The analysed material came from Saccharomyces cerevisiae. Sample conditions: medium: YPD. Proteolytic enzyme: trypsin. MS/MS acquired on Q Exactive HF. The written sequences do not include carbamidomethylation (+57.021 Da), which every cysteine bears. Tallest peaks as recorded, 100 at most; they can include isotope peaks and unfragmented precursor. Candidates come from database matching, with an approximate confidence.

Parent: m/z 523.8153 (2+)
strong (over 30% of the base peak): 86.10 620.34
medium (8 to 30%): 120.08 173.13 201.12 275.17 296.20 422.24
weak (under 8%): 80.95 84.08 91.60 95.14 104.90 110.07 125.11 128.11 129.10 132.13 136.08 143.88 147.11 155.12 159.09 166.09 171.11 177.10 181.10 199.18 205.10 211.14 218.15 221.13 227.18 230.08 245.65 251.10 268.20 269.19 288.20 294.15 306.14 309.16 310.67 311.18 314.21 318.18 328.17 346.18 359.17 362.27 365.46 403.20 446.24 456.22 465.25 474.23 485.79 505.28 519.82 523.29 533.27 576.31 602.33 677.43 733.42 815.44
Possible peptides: {"LSLLPTFGAK": "99%"}
Mods: none; Elemental formula: C50H83N11O13; Precursor error: -1.1 ppm; Cleavages seen: 7 of 9; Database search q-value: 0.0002; Organism: Saccharomyces cerevisiae; Observed mass: 1045.616 Da
Ion assignments: 84.08 [imm K-NH3], 86.10 [imm L/I], 120.08 [imm F], 129.10 [y1-H2O], 147.11 [y1], 173.13 [a2], 177.10 [internal FG-CO], 199.18 [internal LL-CO], 201.12 [b2], 205.10 [internal FG], 211.14 [internal LP], 218.15 [y2], 227.18 [internal LL], 275.17 [y3], 296.20 [b3-H2O], 306.14 [internal TFG], 310.67 [y6 2+], 314.21 [b3], 328.17 [internal PTF-H2O], 346.18 [internal PTF], 403.20 [internal PTFG], 422.24 [y4], 474.23 [internal PTFGA], 505.28 [y5-H2O], 602.33 [y6-H2O], 620.34 [y6], 733.42 [y7]